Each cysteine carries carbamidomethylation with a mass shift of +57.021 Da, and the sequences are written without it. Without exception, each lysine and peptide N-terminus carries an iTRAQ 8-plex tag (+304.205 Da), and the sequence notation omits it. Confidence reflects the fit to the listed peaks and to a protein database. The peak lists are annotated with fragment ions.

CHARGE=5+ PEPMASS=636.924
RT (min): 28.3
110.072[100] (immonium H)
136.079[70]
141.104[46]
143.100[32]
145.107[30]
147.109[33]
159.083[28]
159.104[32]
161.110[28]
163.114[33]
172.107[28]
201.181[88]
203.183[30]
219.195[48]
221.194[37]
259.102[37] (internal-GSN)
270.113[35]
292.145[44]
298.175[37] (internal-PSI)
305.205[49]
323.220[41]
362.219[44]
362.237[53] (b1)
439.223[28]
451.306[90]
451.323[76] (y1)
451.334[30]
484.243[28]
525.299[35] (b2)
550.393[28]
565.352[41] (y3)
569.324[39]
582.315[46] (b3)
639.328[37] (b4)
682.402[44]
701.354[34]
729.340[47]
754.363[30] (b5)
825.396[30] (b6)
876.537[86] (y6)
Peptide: GYGGN[Deamidated]AGSNTQAPSIADPGHFPTLGGK (probable, 90%)
Modifications: deamidation on N5
Chemical formula: C125[13C]14H214N38[15N]2O45
Backbone bonds with an ion: 9 of 26
Source protein: Hyaluronan/mRNA-binding protein domain-containing protein (Ahy_B09g095376, A0A444XDN9)
Residues: 339-365
Measured neutral mass: 3179.584 Da
Residues the ladder does not order: G7-F21, P22-L24

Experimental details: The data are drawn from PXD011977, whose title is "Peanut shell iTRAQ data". The analysed material came from Arachis hypogaea. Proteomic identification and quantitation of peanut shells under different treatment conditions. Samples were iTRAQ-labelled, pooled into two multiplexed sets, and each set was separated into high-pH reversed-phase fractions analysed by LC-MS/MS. Experimental condition: run type: fraction series; material: shell; extract: high-pH reversed-phase peptide fraction; itraq channels: mixed treatment conditions. enzyme=trypsin. Data were collected on TripleTOF 5600.